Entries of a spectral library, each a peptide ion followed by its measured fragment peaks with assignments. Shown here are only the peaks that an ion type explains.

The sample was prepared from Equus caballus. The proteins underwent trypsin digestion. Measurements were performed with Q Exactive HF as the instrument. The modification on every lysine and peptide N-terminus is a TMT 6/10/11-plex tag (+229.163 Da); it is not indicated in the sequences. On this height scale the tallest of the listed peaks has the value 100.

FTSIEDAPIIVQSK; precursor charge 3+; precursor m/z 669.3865
120.081, 7 <immonium F>
169.097, 3 <int(AP)>
183.149, 43 <int(PI-CO)>
185.165, 9 <int(IV-CO)>
211.144, 35 <int(PI)>
213.159, 3 <int(IV)>
216.098, 2 <int(QS)>
227.066, 10 <int(ED-H2O)>
228.134, 4 <int(VQ)>
230.170, 50 <cleaved tag>
232.157, 2 <y(2) 2+>
243.133, 2 <int(IE)>
245.077, 16 <int(ED)>
287.181, 10 <y(3)-H2O 2+>
316.113, 2 <int(EDA)>
324.228, 9 <int(PII)>
349.243, 4 <a(1)>
358.160, 5 <int(IED)>
376.275, 58 <y(1)>
377.238, 13 <b(1)>
445.297, 4 <y(2)-H2O>
463.307, 81 <y(2)>
478.286, 10 <b(2)>
537.324, 3 <a(3)>
547.307, 13 <b(3)-H2O>
565.318, 38 <b(3)>
573.356, 8 <y(3)-H2O>
574.339, 20 <y(3)-NH3>
591.366, 57 <y(3)>
650.407, 8 <a(4)>
660.391, 7 <b(4)-H2O>
672.422, 2 <y(4)-H2O>
673.407, 2 <y(4)-NH3>
678.402, 45 <b(4)>
690.435, 43 <y(4)>
779.451, 3 <a(5)>
786.494, 2 <y(5)-NH3>
803.519, 19 <y(5)>
807.445, 14 <b(5)>
904.456, 6 <b(6)-H2O>
916.601, 3 <y(6)>
922.471, 100 <b(6)>
965.513, 6 <a(7)>
975.498, 5 <b(7)-H2O>
993.509, 81 <b(7)>
1013.655, 3 <y(7)>
1090.560, 9 <b(8)>
1175.655, 2 <a(9)>
1203.646, 7 <b(9)>
Conf.: high, 99%

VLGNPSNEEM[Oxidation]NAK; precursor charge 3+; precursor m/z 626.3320
230.170, 72 <cleaved tag>
281.124, 5 <int(NPS-H2O)>
299.135, 5 <int(NPS)>
301.243, 12 <a(1)>
329.238, 24 <b(1)>
376.275, 52 <y(1)>
414.328, 2 <a(2)>
428.177, 4 <int(PSNE)>
442.322, 17 <b(2)>
447.313, 29 <y(2)>
499.344, 26 <b(3)>
544.329, 9 <y(3)-NH3>
561.356, 27 <y(3)>
585.392, 21 <a(4)>
613.387, 100 <b(4)>
644.393, 17 <y(4)-CH4SO>
708.391, 5 <y(4)>
710.440, 3 <b(5)>
769.478, 4 <a(6)>
773.435, 9 <y(5)-CH4SO>
779.461, 10 <b(6)-H2O>
797.472, 11 <b(6)>
902.477, 3 <y(6)-CH4SO>
911.516, 6 <b(7)>
1016.520, 2 <y(7)-CH4SO>
Conf.: high, 99%

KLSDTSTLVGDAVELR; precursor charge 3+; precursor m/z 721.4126
112.087, 4 <immonium R-NH3>
158.092, 10 <y(1)-NH3>
175.119, 37 <y(1)>
230.170, 100 <cleaved tag>
244.092, 4 <int(GDA)>
271.176, 6 <y(2)-NH3>
272.123, 3 <int(VGD)>
288.202, 31 <y(2)>
294.217, 6 <b(1) 2+>
394.275, 4 <b(3) 2+>
451.789, 41 <b(4) 2+>
502.313, 9 <b(5) 2+>
536.823, 5 <b(6)-H2O 2+>
545.829, 15 <b(6) 2+>
587.349, 53 <y(5)>
587.423, 3 <b(1)>
596.353, 23 <b(7) 2+>
643.888, 9 <b(8)-H2O 2+>
652.895, 14 <b(8) 2+>
702.378, 3 <y(6)>
702.429, 5 <b(9) 2+>
730.934, 3 <b(10) 2+>
759.398, 18 <y(7)>
788.453, 11 <b(11) 2+>
823.970, 3 <b(12) 2+>
858.467, 13 <y(8)>
902.568, 5 <b(4)>
971.552, 5 <y(9)>
1072.589, 4 <y(10)>
1159.630, 3 <y(11)>
1260.679, 7 <y(12)>
Conf.: high, 99%